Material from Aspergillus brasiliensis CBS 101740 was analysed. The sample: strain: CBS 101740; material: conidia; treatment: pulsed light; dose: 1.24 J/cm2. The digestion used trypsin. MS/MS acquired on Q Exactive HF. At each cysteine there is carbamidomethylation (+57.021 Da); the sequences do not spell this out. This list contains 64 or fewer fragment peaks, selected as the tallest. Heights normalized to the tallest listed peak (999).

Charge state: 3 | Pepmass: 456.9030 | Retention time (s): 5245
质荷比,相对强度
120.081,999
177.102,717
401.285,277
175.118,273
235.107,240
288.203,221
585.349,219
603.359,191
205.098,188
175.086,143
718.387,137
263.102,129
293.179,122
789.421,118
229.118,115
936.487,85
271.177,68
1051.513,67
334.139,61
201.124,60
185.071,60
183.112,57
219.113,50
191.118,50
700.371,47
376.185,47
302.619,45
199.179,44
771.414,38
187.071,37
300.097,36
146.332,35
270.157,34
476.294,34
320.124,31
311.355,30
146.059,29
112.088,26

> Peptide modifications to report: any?
Yes. What should be reported: oxidation on W8.

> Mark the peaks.
  175.118 y1 +R
  288.203 y2 +I
  401.285 y3 +L
  603.359 y4 +W[Oxidation]
  718.387 y5 +D
  789.421 y6 +A
  936.487 y7 +F
  1051.513 y8 +D
  205.098 b2 +GF
  271.177 y2-NH3
  585.349 y4-H2O
  700.371 y5-H2O
  771.414 y6-H2O
  177.102 a2
  187.071 int(AD)
  191.118 int(FA-CO)
  201.124 int(LD-CO)
  219.113 int(FA)
  229.118 int(LD)
  235.107 int(DF-CO)
  263.102 int(DF)
  334.139 int(DFA)
  376.185 int(FLD)
  112.088 immonium R-NH3
  120.081 immonium F

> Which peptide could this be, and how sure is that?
{"GFLDFADW[Oxidation]LIR": 0.90}